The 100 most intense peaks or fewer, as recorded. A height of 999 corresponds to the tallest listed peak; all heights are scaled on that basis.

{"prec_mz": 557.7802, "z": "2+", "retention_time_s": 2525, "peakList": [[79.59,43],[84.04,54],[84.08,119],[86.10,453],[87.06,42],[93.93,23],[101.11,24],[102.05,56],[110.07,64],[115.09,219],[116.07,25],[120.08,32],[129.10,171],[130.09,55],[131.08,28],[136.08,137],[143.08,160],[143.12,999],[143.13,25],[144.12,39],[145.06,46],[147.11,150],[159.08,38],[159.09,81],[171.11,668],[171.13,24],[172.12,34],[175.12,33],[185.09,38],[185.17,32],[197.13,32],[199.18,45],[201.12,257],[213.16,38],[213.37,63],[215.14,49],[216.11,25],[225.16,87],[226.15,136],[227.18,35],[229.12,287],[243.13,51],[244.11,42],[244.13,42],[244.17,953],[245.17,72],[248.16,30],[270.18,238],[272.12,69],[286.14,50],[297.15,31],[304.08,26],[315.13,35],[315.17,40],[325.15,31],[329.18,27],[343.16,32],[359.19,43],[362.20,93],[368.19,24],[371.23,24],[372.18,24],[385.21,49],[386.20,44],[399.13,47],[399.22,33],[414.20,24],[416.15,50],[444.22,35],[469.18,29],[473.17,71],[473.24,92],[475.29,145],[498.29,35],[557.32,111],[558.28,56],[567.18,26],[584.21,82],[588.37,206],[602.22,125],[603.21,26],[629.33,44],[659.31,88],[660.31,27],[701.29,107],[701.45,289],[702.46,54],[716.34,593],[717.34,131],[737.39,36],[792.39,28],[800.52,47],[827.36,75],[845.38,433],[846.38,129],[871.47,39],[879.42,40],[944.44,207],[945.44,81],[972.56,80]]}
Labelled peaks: y1 +K 147.11 | y2 +P 244.17 | y3 +D 359.19 | y5 +WN 659.31 | y6 +G 716.34 | y7 +E 845.38 | y8 +V 944.44 | b2 +GI 171.11 | b3 +V 270.18 | b4 +E 399.22 | y1-H2O 129.10 | y1-NH3 130.09 | y2-H2O 226.15 | a2 143.12 | int. IV-CO 185.17 | int. VE-CO 201.12 | int. IV 213.16 | int. GW-CO 216.11 | int. VE 229.12 | int. GW 244.11 | int. VEG 286.14 | int. WND 416.15 | int. GWND 473.17 | immonium E-H2O 84.04 | immonium K-NH3 84.08 | immonium L/I 86.10 | immonium N 87.06 | immonium K 101.11 | immonium E 102.05 | immonium W 159.09 | a2 isotope 144.12 | b2 isotope 172.12 | y2 isotope 245.17 | y6 isotope 717.34 | y7 isotope 846.38 | y8 isotope 945.44
Peptide: GIVEGWNDPK
ID confidence: 99%
Modifications: none; Elemental formula: C50H75N13O16; Calculated monoisotopic mass: 1113.5455 Da; Precursor error: +0.3 ppm; Explained intensity: 64%; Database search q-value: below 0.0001; Neutral mass: 1113.546 Da; Residues whose order the peaks leave open: G1-I2, W6-N7

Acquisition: Organism: Maribacter sp. MAR_2009_72. Sample details: strain: MAR_2009_72 (DSM 29384); material: cells; medium: HaHa_100V with 0.3 g/L casamino acids; treatment: galactose; dose: 2 g/L; time: harvest at OD600 0.25. Digestion of the proteins employed trypsin. For these measurements the instrument was Q Exactive HF and fragmentation was done by HCD.